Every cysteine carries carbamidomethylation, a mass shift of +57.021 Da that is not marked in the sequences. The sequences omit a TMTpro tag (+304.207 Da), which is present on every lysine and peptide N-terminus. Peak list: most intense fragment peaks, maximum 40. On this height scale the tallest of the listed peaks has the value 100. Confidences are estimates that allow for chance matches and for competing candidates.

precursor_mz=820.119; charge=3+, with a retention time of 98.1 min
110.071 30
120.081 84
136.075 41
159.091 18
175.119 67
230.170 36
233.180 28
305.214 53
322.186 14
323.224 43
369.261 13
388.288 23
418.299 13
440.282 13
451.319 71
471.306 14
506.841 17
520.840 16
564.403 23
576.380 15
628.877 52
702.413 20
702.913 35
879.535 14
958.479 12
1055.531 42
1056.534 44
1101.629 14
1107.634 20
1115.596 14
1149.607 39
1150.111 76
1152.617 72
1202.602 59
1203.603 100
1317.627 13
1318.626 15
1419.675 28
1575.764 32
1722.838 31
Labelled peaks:
175.119: y1+ +R
322.186: y2+ +F
958.479: y7+
1055.531: y8+ +P
1202.602: y9+ +F
1317.627: y10+ +D
369.261: b1++ +K
471.306: b3++ +FG
520.840: b4++ +V
628.877: b6++ +TD
702.413: b7++ +F
120.081: immonium F
136.075: immonium Y
305.214: intact tag
1056.534: y8+ M+1
1318.626: y10+ M+1
Possible peptides: {"KFGVTDFPSCYLLFR": 0.99}
Modified residues: only the fixed ones; Calculated mass: 2457.3376 Da; Explained intensity: 41%; Bond coverage: 9 of 14; Organism: Homo sapiens

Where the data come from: Derived from Homo sapiens. Proteins were digested with trypsin. Tandem mass spectra were obtained on Orbitrap Exploris 480 by means of HCD fragmentation.